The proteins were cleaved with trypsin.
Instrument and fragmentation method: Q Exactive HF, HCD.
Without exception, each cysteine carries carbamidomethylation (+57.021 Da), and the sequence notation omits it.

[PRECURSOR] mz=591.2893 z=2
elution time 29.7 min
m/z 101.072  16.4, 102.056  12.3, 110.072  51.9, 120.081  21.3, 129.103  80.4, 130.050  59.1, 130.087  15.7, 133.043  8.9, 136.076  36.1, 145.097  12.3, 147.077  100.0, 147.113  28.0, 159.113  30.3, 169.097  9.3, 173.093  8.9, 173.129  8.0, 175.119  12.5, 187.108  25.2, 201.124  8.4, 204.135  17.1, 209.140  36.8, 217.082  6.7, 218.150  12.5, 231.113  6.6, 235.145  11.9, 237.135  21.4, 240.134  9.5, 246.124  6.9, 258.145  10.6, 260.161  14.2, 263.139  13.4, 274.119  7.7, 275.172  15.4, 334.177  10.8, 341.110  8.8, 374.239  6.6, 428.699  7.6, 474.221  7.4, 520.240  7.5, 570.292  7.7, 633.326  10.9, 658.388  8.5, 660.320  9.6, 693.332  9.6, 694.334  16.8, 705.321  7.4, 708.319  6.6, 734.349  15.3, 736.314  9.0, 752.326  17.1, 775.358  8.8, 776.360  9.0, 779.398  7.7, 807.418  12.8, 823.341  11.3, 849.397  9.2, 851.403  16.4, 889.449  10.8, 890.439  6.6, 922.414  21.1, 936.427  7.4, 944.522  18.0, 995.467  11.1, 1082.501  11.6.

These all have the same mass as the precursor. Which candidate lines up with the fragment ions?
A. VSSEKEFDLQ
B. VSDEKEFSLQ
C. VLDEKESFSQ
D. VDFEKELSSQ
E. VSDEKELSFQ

A: VSSEKEFDLQ. Ion matches (b and y): 8 for A, 6 for B, 2 for C, 2 for D and 4 for E.

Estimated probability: 99%
Ion assignments: 147.077 [y1], 130.050 [y1-NH3], 159.113 [a2], 187.108 [b2], 120.081 [imm(F)], 922.414 [b8], 101.072 [imm(Q)], 260.161 [y2], 102.056 [imm(E)], 1082.501 [y9], 995.467 [y8], 660.320 [b6], 169.097 [b2-H2O], 779.398 [y6], 520.240 [int KEFD], 474.221 [int SEKE]